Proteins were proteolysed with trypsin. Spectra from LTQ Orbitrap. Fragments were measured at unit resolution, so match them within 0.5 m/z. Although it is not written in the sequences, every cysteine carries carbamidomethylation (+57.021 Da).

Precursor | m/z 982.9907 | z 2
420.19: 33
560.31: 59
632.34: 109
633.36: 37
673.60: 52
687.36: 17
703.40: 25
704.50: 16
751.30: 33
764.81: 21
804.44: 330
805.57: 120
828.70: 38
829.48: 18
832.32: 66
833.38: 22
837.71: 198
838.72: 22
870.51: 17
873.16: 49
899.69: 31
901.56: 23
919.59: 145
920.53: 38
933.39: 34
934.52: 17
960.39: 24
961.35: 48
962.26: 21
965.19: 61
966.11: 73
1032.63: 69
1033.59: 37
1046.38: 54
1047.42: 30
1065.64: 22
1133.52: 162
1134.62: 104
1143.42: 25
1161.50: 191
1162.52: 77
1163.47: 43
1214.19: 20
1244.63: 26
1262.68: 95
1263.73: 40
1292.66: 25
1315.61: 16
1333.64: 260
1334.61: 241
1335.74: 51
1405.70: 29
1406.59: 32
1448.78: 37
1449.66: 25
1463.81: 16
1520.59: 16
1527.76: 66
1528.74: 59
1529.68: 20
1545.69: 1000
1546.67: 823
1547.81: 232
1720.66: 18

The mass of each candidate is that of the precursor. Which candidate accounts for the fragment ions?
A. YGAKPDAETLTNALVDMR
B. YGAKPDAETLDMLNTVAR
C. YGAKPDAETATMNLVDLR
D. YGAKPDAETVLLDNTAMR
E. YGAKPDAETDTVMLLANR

Choose B, YGAKPDAETLDMLNTVAR. The b and y ion matches total 18 for A, 22 for B, 16 for C, 15 for D and 15 for E.

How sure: 99%
Marked peaks:
m/z 560.31: y5+
m/z 673.60: y6+
m/z 804.44: y7+
m/z 919.59: y8+
m/z 1032.63: y9+
m/z 1133.52: y10+
m/z 1262.68: y11+
m/z 1333.64: y12+
m/z 1448.78: y13+
m/z 1545.69: y14+
m/z 837.71: y15++
m/z 873.16: y16++
m/z 420.19: b4+
m/z 632.34: b6+
m/z 703.40: b7+
m/z 832.32: b8+
m/z 933.39: b9+
m/z 1046.38: b10+
m/z 1161.50: b11+
m/z 1292.66: b12+
m/z 1405.70: b13+
m/z 1244.63: y11-H2O+
m/z 1315.61: y12-H2O+
m/z 1527.76: y14-H2O+
m/z 1143.42: b11-H2O+
m/z 633.36: b6+ 13C
m/z 805.57: y7+ 13C
m/z 833.38: b8+ 13C
m/z 920.53: y8+ 13C
m/z 934.52: b9+ 13C
m/z 1033.59: y9+ 13C
m/z 1047.42: b10+ 13C
m/z 1134.62: y10+ 13C
m/z 1162.52: b11+ 13C
m/z 1263.73: y11+ 13C
m/z 1334.61: y12+ 13C
m/z 1406.59: b13+ 13C
m/z 1449.66: y13+ 13C
m/z 1546.67: y14+ 13C